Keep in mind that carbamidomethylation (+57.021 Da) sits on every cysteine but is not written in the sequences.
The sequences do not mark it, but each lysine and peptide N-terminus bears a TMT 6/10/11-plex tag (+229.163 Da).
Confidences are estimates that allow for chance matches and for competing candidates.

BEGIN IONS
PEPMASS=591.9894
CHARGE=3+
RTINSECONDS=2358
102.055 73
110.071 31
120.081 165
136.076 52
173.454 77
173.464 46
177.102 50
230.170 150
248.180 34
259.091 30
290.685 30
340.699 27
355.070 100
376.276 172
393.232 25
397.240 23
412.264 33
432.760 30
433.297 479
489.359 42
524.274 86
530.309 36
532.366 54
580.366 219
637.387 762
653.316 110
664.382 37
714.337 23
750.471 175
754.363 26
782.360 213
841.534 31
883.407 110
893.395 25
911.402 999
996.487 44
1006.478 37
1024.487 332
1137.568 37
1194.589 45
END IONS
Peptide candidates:
1. YMEEEILGFGK	confident
Modified residues: only the fixed ones
Calculated monoisotopic mass: 1772.9425 Da
Precursor error: +2.2 ppm
Matched intensity: 87%
Backbone bonds with an ion: 10 of 10
Neutral mass: 1772.946 Da
Peaks accounted for: 102.06: imm E | 120.08: imm F | 136.08: imm Y | 230.17: tag ion | 259.09: int. EE | 290.69: y(3)++ | 376.28: y(1)+ | 393.23: b(1)+ | 433.30: y(2)+ | 524.27: b(2)+ | 580.37: y(3)+ | 637.39: y(4)+ | 653.32: b(3)+ | 750.47: y(5)+ | 754.36: a(4)+ | 782.36: b(4)+ | 883.41: a(5)+ | 893.40: b(5)-H2O+ | 911.40: b(5)+ | 996.49: a(6)+ | 1006.48: b(6)-H2O+ | 1024.49: b(6)+ | 1137.57: b(7)+ | 1194.59: b(8)+

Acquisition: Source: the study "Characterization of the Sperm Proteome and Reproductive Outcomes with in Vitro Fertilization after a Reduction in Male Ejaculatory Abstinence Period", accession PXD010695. This sample is of Homo sapiens origin. Experimental condition: material: sperm from semen; clinical group: normal. Cleaved with trypsin. The instrument was Orbitrap Fusion, and the fragmentation method was HCD.